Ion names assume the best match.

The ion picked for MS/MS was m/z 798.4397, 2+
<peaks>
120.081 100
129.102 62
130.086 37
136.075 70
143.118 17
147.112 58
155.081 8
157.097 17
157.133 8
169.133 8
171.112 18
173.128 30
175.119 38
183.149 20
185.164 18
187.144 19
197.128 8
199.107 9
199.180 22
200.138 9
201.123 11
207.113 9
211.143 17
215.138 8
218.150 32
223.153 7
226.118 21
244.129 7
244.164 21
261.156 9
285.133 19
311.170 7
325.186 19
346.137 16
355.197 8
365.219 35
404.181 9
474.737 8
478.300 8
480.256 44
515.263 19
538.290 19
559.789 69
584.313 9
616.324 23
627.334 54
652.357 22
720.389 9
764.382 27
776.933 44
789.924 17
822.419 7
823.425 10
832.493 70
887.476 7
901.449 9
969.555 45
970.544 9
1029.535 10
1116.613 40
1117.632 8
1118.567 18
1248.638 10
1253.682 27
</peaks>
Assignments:
| m/z | ion |
|---|---|
| 147.11 | y1 +K |
| 218.15 | y2 +A |
| 365.22 | y3 +F |
| 478.30 | y4 +L |
| 832.49 | y8 |
| 969.56 | y9 +H |
| 1116.61 | y10 +F |
| 1253.68 | y11 +H |
| 720.39 | y13++ +SV |
| 157.10 | b1 +(carb)-L |
| 244.13 | b2 +S |
| 480.26 | b4 +VH |
| 627.33 | b5 +F |
| 764.38 | b6 +H |
| 474.74 | b8++ +PS |
| 1118.57 | b10 +VA |
| 559.79 | b10++ |
| 616.32 | b11++ +L |
| 130.09 | y1-NH3 |
| 200.14 | y2-H2O |
| 201.12 | y2-NH3 |
| 226.12 | b2-H2O |
| 325.19 | b3-H2O |
| 1029.54 | b9-H2O |
| 515.26 | b9-H2O++ |
| 129.10 | a1 |
| 789.92 | precursor-NH3++ |
| 143.12 | int VA-CO |
| 171.11 | int VA |
| 285.13 | int HF |
| 355.20 | int PSVA |
| 120.08 | F immonium |
Candidates:
- (carb)-LSVHFHPSVALFAK (almost certain, 99%)
Modifications: carbamylation on the N-terminus | Monoisotopic mass: 1594.8620 Da | Precursor mass error: +1.8 ppm | Bond coverage: 11 of 13 | Protein: CCAAT/enhancer-binding protein zeta (CEBPZ, Q03701) | Location: 719-732 | Neutral mass: 1594.865 Da

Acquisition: Material from Homo sapiens was analysed. Experimental condition: run type: fraction series; strain: HEK293; material: cells; dose: 1 mg peptide; fraction: 06. Protein digestion was performed with trypsin. Precursors were fragmented using HCD.